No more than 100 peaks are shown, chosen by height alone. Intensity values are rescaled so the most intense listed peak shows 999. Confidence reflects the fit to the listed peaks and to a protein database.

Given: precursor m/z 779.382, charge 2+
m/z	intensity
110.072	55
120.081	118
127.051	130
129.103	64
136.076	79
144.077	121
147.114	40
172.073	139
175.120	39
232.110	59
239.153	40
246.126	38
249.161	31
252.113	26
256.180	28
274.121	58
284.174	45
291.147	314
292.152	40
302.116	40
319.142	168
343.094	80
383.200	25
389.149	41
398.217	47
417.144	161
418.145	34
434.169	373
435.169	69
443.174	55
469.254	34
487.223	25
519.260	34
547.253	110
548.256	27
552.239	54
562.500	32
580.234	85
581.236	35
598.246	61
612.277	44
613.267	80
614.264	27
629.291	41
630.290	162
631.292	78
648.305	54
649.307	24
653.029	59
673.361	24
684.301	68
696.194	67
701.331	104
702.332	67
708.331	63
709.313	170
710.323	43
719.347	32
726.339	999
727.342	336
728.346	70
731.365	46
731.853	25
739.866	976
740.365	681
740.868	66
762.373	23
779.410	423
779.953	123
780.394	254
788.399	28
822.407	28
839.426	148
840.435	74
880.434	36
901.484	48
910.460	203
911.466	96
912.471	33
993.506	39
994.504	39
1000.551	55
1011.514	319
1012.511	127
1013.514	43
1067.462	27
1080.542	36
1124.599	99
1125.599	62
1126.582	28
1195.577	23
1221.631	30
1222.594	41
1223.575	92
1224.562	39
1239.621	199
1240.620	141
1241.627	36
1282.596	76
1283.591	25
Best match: (cam)-NFDLTAIPC(cam)ANHK [90%]
Chemical formula: C67H104N20O21S
Monoisotopic mass: 1556.7406 Da
Share of listed intensity explained: 58%
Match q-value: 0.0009
Source protein: Acetyl-CoA carboxylase 1 (ACACA, Q13085)
Location: 1388-1400
Taxon: Homo sapiens
Precursor neutral mass: 1556.749 Da
Order taken from the database: none
Ion assignments: [(110.072, "immonium H"), (120.081, "immonium F"), (129.103, "y1-H2O"), (144.077, "a1"), (147.114, "y1"), (172.073, "b1"), (252.113, "internal NH"), (284.174, "y2"), (291.147, "a2"), (292.152, "a2 isotope"), (302.116, "b2-NH3"), (319.142, "b2"), (398.217, "y3"), (417.144, "b3-NH3"), (418.145, "b3-NH3 isotope"), (434.169, "b3"), (435.169, "b3 isotope"), (443.174, "internal PC(cam)AN"), (469.254, "y4"), (519.260, "a4"), (547.253, "b4"), (548.256, "b4 isotope"), (580.234, "internal PC(cam)ANH"), (581.236, "internal PC(cam)ANH isotope"), (629.291, "y5"), (630.290, "b5-H2O"), (631.292, "b5-H2O isotope"), (648.305, "b5"), (649.307, "b5 isotope"), (701.331, "b6-H2O"), (702.332, "b6-H2O isotope"), (709.313, "y6-NH3"), (710.323, "y6-NH3 isotope"), (719.347, "b6"), (726.339, "y6"), (727.342, "y6 isotope"), (728.346, "y6 2nd isotope"), (822.407, "y7-NH3"), (839.426, "y7"), (840.435, "y7 isotope"), (910.460, "y8"), (911.466, "y8 isotope"), (912.471, "y8 2nd isotope"), (993.506, "y9-H2O"), (994.504, "y9-H2O isotope"), (1011.514, "y9"), (1012.511, "y9 isotope"), (1013.514, "y9 2nd isotope"), (1124.599, "y10"), (1125.599, "y10 isotope"), (1221.631, "y11-H2O"), (1222.594, "y11-NH3"), (1239.621, "y11"), (1240.620, "y11 isotope"), (1241.627, "y11 2nd isotope")]

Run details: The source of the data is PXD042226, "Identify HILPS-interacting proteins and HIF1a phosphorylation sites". The sample analysed here came from Homo sapiens. The study investigates how the hypoxia-induced long non-coding RNA HILPS promotes cell survival under hypoxia. Proteins bound to biotinylated sense HILPS RNA were compared with an antisense RNA control by pull-down and mass spectrometry. In a separate experiment, in vitro kinase reactions of recombinant GST-HIF1a with active PLK1 (T210D) or kinase-dead PLK1 (K82R) were analysed to map HIF1a phosphorylation sites. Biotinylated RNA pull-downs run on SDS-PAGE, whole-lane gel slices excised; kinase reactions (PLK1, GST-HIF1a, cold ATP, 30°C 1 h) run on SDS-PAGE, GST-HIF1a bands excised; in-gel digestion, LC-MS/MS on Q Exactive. Sample details: material: RNA pull-down eluate; treatment: bait: biotinylated sense HILPS RNA. Proteins were proteolysed with trypsin. Instrument: Q Exactive; fragmentation: HCD.